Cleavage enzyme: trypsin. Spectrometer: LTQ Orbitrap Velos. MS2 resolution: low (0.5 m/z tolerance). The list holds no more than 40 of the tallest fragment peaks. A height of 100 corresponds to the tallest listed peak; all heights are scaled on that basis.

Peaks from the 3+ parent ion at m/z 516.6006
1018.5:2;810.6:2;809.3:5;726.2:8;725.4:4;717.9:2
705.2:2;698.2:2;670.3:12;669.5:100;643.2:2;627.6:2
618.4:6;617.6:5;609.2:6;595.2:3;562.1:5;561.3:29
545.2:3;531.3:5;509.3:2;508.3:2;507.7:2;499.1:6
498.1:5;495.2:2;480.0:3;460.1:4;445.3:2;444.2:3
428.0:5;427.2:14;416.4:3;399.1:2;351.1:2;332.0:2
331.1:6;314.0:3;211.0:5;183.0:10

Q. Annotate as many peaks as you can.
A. y3 +VGR 331.1, y5 +AE 531.3, y7 +DY 809.3, y10^2 +PSK 561.3, y11^2 +L 617.6, y12^2 +C 669.5, b2 +PI 211.0, b4 +CL 427.2, b9^2 509.3, a2 183.0

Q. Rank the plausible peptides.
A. PICLPSKDYAEVGR (99%)